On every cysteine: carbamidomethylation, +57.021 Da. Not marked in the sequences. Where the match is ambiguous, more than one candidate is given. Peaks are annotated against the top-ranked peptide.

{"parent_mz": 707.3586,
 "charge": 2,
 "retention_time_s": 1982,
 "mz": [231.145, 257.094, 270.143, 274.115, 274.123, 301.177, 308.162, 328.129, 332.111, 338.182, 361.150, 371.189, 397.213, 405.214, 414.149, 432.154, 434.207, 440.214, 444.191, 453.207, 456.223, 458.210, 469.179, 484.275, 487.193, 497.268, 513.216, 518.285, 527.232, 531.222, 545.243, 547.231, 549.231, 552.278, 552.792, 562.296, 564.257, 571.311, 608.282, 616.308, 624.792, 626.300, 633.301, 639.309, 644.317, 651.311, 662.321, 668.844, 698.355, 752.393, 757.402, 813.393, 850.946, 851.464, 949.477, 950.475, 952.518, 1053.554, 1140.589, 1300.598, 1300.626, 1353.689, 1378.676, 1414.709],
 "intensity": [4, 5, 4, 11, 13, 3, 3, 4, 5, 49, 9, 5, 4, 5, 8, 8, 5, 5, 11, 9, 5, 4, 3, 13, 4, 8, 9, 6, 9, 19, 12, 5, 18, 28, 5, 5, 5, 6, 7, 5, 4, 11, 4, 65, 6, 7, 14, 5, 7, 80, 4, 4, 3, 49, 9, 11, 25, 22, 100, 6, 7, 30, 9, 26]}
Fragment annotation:
338.182 → y2+
453.207 → y3+
552.278 → y4+
639.309 → y5+
752.393 → y6+
851.464 → y7+
952.518 → y8+
1053.554 → y9+
1140.589 → y10+
1300.626 → y11+
274.123 → b2+
361.150 → b3+
662.321 → b6+
518.285 → y9-H2O++
562.296 → y10-NH3++
444.191 → b4-H2O+
545.243 → b5-H2O+
644.317 → b6-H2O+
757.402 → b7-H2O+
698.355 → parent-H2O++
Assignment: ICSTTVISVDYR
Match probability: 99%
Other candidates: n/a
PTMs: only the fixed ones
Chemical formula: C60H100N16O21S
Intensity explained: 61%
Bond coverage: 10 of 11
Protein match: Acetyl esterase (CCNA_00810, A0A0H3C6L6)
Species: Caulobacter vibrioides
Order not fixed by the main ion series: Y11-R12

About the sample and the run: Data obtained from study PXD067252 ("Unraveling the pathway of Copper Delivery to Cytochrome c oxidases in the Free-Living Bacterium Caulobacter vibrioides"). The sample is from Caulobacter vibrioides NA1000. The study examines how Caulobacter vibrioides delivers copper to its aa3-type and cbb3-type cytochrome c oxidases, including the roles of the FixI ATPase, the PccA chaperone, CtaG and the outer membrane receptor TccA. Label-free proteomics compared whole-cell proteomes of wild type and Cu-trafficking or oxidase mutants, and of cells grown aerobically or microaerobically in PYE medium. Sample details: strain: NA1000; material: whole cells. Proteins were proteolysed with trypsin. Instrument used: timsTOF Pro.